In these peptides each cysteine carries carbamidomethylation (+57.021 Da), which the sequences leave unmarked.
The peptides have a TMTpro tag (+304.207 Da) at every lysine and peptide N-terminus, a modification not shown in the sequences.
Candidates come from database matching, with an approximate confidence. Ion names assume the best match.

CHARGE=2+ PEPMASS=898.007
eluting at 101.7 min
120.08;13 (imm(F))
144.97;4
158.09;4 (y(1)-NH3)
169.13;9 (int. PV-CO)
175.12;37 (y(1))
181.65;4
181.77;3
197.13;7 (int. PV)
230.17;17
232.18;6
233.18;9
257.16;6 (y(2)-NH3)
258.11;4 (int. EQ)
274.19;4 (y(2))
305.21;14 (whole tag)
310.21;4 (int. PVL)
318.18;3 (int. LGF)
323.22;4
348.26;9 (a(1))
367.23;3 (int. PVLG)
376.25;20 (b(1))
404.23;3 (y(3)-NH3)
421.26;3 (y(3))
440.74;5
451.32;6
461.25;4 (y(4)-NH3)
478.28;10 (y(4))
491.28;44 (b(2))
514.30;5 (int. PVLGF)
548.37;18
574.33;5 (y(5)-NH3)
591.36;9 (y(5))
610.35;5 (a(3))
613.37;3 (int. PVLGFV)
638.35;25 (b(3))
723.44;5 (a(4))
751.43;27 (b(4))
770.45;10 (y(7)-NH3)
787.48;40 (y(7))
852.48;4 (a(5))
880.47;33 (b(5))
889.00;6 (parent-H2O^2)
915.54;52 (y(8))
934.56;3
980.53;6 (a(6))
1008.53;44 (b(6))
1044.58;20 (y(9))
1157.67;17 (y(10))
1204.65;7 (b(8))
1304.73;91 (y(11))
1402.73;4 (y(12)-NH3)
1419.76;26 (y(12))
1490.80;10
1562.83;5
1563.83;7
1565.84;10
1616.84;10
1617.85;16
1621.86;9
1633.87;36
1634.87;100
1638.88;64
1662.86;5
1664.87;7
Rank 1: ADFLEQPVLGFVR
Chance of being right: 99%
Mods: only the fixed ones
Elemental formula: C78[13C]7H132N18[15N]2O22
Monoisotopic mass: 1794.0001 Da
Stretches of unproven order: P7-V8

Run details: The biological source of the sample is Homo sapiens. The digesting enzyme was trypsin. MS/MS on Orbitrap Exploris 480, fragmentation by HCD.